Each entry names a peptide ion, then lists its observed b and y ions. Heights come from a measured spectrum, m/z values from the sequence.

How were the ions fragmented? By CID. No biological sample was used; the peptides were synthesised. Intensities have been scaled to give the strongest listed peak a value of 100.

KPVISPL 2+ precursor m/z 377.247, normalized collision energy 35
132.102 4 y1
226.155 14 b2
229.155 93 y2
311.700 40 b6 2+
316.187 71 y3
325.223 8 b3
429.271 5 y4
438.307 73 b4
525.340 100 b5
528.339 9 y5
622.392 9 b6

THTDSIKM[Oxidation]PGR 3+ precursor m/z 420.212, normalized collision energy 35
239.114 35 b2
302.665 12 y5 2+
329.193 26 y3
340.162 3 b3
359.207 3 y6 2+
402.723 56 y7 2+
455.188 12 b4
460.237 6 y8 2+
465.721 3 b8 2+
476.229 21 y4
510.761 100 y9 2+
542.221 3 b5
579.290 6 y10 2+
604.324 6 y5
655.305 9 b6
783.400 9 b7

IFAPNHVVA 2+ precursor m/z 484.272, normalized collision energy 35
189.123 6 y2
213.129 2 y4 2+
261.160 54 b2
332.197 32 b3
340.679 2 b6 2+
354.195 9 y7 2+
390.214 14 b7 2+
425.251 25 y4
427.730 7 y8 2+
429.250 2 b4
439.748 88 b8 2+
539.294 2 y5
543.293 1 b5
636.346 51 y6
680.352 2 b6
707.383 100 y7
779.420 11 b7
854.452 7 y8
878.488 4 b8

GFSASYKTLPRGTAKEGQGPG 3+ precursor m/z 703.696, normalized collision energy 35
205.097 3 b2
230.114 5 y3
292.129 9 b3
363.166 4 b4
415.194 4 y5
422.712 1 y9 2+
450.198 3 b5
529.273 1 y11 2+
544.236 4 y6
577.799 22 y12 2+
604.825 9 b11 2+
613.262 5 b6
633.336 7 b12 2+
634.341 26 y13 2+
672.331 18 y7
683.859 5 b13 2+
684.865 91 y14 2+
719.378 8 b14 2+
741.357 1 b7
743.368 3 y8
748.913 61 y15 2+
783.425 9 b15 2+
830.444 67 y16 2+
842.404 7 b8
844.416 4 y9
847.947 8 b16 2+
873.960 96 y17 2+
876.457 9 b17 2+
901.437 11 y10
909.479 42 y18 2+
940.487 38 b18 2+
952.995 100 y19 2+
955.488 22 b9
968.997 32 b19 2+
1154.591 5 y12